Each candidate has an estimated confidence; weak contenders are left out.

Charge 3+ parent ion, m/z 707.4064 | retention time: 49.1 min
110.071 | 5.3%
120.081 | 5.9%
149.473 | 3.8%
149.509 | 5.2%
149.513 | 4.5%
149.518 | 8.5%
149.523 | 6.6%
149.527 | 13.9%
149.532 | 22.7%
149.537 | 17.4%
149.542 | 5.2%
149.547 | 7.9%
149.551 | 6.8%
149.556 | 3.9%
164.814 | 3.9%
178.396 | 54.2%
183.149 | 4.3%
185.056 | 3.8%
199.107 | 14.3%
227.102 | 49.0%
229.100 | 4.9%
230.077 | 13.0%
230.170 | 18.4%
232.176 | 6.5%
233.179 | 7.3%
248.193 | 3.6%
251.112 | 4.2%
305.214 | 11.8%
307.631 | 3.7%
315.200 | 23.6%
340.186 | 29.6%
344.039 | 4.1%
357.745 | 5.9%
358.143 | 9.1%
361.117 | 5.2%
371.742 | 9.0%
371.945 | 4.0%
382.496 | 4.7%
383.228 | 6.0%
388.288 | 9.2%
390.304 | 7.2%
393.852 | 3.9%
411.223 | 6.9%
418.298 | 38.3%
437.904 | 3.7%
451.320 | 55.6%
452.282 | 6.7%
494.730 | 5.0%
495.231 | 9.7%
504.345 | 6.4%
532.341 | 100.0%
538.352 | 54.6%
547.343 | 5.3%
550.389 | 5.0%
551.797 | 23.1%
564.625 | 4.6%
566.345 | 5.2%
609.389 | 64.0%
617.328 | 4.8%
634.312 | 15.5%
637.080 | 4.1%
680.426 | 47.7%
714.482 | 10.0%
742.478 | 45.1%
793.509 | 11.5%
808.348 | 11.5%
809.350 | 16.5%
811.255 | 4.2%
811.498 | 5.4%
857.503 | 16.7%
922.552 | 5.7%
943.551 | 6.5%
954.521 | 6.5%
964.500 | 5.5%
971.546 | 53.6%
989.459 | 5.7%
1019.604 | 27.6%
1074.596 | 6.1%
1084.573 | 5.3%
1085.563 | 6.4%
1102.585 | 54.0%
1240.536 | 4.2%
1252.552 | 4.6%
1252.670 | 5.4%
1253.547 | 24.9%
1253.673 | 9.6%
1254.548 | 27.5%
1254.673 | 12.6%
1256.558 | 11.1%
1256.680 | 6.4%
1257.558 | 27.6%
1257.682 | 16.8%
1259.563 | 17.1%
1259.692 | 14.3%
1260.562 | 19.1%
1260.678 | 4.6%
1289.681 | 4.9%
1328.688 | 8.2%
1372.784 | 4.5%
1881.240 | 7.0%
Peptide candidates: {"[TMTpro]-INPLNNMPELAASK[TMTpro]": 0.99}
Elemental formula: C81[13C]14H160N20[15N]4O27S; Calculated monoisotopic mass: 2119.1957 Da; Precursor mass error: +0.8 ppm; Matched intensity: 37%; Cleavages seen: 10 of 13; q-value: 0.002; Protein: Holocytochrome-c synthase (CYC3, P06182); Measured neutral mass: 2119.197 Da; Residues the ladder does not order: P3-L4, N5-M7
What each peak is: tag ion at 305.214, PEL internal at 340.186, MPE internal at 358.143, a1 at 390.304, PELA internal at 411.223, b1 at 418.298, y1 at 451.320, a2 at 504.345, b2 at 532.341, y2 at 538.352, y3 at 609.389, y4 at 680.426, a4 at 714.482, b4 at 742.478, y5 at 793.509, y6 at 922.552, y7 at 1019.604, b7-NH3 at 1084.573

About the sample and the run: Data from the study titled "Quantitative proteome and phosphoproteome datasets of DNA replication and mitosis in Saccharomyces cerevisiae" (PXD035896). Source species: Saccharomyces cerevisiae. Sample details: strain: W303; material: cells; genotype: wild type; medium: YEPD (yeast extract, peptone, glucose); method: TMT isobaric labelling. The proteins underwent trypsin digestion. The fragments were produced by HCD.